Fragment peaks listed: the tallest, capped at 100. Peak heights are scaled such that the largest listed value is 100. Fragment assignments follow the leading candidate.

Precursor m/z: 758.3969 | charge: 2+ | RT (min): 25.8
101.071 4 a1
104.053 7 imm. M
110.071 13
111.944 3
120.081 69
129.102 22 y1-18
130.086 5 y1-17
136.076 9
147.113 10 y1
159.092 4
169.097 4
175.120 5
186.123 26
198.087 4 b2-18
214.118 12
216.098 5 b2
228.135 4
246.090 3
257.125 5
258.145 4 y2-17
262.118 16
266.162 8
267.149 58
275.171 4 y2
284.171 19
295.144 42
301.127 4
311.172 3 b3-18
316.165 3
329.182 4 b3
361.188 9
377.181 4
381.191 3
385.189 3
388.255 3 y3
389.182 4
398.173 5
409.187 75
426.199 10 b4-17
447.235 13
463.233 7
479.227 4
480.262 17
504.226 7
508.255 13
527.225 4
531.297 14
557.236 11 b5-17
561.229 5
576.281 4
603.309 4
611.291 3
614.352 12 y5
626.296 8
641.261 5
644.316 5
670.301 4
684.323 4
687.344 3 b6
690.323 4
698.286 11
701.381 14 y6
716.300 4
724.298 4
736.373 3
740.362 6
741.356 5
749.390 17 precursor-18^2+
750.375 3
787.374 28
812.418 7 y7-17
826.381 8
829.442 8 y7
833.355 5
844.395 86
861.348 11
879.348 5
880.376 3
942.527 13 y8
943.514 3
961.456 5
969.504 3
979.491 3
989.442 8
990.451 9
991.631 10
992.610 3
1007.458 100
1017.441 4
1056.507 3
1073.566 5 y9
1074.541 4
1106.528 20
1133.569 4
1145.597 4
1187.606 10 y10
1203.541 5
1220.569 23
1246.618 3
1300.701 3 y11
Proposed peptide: QSINMLQSPEIQK
Assignment confidence: very likely, 90%
Elemental formula: C64H110N18O22S | Precursor error: +2.0 ppm | Intensity explained: 17% | Bond coverage: 10 of 12 | From protein: DUF7088 domain-containing protein (Amuc_0005, B2UL63) | Position in protein: 66-78 | Species: Akkermansia muciniphila | Measured neutral mass: 1514.779 Da | Residues the ladder does not order: Q1-S2, P9-E10
Likely co-fragmented peptide: FFNVYGPNEYHK (2+, m/z 757.86): y2 (284.171) | b2 (295.144) | b3 (409.187) | y3 (447.235) | b4 (508.255) | y4 (576.281) | y5 (690.323) | y6 (787.374) | y7 (844.395) | y8 (1007.458) | y9 (1106.528) | y10 (1220.569)

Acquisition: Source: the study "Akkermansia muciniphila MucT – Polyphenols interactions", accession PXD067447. This one is from Akkermansia muciniphila ATCC BAA-835. Experimental condition: strain: MucT (ATCC BAA-835); material: cells; medium: basal medium; treatment: vehicle control; time: 12 h. The sample was digested using trypsin. Spectra were recorded on Orbitrap Exploris 480 using HCD fragmentation.